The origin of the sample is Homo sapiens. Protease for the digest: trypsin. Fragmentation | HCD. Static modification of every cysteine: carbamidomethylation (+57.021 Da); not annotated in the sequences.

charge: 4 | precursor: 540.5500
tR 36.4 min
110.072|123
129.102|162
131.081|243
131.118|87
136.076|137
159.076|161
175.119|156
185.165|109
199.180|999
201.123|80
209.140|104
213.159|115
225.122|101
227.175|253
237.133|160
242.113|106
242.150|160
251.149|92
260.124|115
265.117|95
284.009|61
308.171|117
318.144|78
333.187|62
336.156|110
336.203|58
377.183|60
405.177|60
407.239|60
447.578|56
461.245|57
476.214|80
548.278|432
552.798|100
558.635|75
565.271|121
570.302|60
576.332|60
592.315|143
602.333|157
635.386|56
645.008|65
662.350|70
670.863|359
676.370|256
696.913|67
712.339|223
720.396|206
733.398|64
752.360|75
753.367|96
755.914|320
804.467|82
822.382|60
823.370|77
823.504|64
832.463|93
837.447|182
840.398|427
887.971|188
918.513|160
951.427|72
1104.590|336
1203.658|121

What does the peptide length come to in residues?
19 amino acid residues.

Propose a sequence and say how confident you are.
LLSATYAVHVWNKKSQGTR (prob. 99%)

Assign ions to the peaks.
m/z 110.07: imm H
m/z 131.08: internal-SA-CO
m/z 136.08: imm Y
m/z 159.08: internal-SA
m/z 175.12: y1
m/z 199.18: a2
m/z 201.12: internal-LS
m/z 209.14: internal-VH-CO
m/z 227.18: b2
m/z 237.13: internal-VH
m/z 242.11: internal-SAT-H2O
m/z 260.12: internal-SAT
m/z 265.12: internal-TY
m/z 308.17: internal-AVH
m/z 318.14: internal-ATY-H2O
m/z 333.19: y3
m/z 336.16: internal-ATY
m/z 336.20: internal-VHV
m/z 407.24: internal-AVHV
m/z 447.58: y11(3+)
m/z 461.25: y4
m/z 548.28: y5
m/z 552.80: y9(2+)
m/z 558.64: y14(3+)
m/z 592.32: y15(3+)
m/z 602.33: y10(2+)
m/z 645.01: y17(3+)
m/z 670.86: y11(2+)
m/z 676.37: y6
m/z 720.40: b7
m/z 733.40: b13-H2O(2+)
m/z 755.91: y13(2+)
m/z 804.47: y7
m/z 837.45: y14(2+)
m/z 887.97: y15(2+)
m/z 918.51: y8
m/z 1104.59: y9
m/z 1203.66: y10

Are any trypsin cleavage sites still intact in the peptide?
After K13 and K14; 2 in total.